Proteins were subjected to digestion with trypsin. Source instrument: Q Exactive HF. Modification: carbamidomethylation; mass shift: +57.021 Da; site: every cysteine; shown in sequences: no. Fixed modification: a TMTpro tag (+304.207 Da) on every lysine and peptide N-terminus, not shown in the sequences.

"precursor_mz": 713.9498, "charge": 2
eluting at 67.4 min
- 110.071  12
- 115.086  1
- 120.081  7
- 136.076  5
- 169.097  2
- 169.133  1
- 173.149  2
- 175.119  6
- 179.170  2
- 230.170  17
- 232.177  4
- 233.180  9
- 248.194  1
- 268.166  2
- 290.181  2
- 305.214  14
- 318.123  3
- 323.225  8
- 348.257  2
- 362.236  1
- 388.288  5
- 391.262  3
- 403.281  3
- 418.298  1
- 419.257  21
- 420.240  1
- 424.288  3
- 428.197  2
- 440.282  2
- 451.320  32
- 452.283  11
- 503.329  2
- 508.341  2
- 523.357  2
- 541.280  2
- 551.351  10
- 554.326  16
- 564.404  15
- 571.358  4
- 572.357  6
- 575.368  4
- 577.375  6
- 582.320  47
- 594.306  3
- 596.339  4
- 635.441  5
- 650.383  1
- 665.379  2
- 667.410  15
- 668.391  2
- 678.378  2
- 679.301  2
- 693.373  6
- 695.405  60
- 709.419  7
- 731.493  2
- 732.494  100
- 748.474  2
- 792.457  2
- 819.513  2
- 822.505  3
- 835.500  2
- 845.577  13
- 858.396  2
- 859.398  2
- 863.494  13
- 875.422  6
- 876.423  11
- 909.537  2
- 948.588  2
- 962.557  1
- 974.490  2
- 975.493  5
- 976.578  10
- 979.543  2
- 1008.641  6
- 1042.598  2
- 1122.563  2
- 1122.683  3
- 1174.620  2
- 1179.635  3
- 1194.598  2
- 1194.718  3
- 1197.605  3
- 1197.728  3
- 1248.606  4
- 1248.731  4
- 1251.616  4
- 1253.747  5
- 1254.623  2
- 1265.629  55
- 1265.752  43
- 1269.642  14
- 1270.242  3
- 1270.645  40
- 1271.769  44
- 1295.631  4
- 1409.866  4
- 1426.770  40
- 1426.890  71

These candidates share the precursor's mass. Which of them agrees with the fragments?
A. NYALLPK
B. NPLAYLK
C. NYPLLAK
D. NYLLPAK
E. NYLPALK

Chosen: E (NYLPALK). The b and y ion matches total 6 for A, 6 for B, 8 for C, 8 for D and 12 for E.

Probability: 99%
Fragment assignments:
| m/z | ion |
|---|---|
| 451.320 | y1 |
| 564.404 | y2 |
| 635.441 | y3 |
| 732.494 | y4 |
| 845.577 | y5 |
| 1008.641 | y6 |
| 419.257 | b1 |
| 582.320 | b2 |
| 695.405 | b3 |
| 792.457 | b4 |
| 863.494 | b5 |
| 976.578 | b6 |
| 678.378 | b3-NH3 |
| 391.262 | a1 |
| 554.326 | a2 |
| 667.410 | a3 |
| 835.500 | a5 |
| 948.588 | a6 |
| 1426.890 | precursor |
| 136.076 | imm Y |
| 305.214 | intact tag |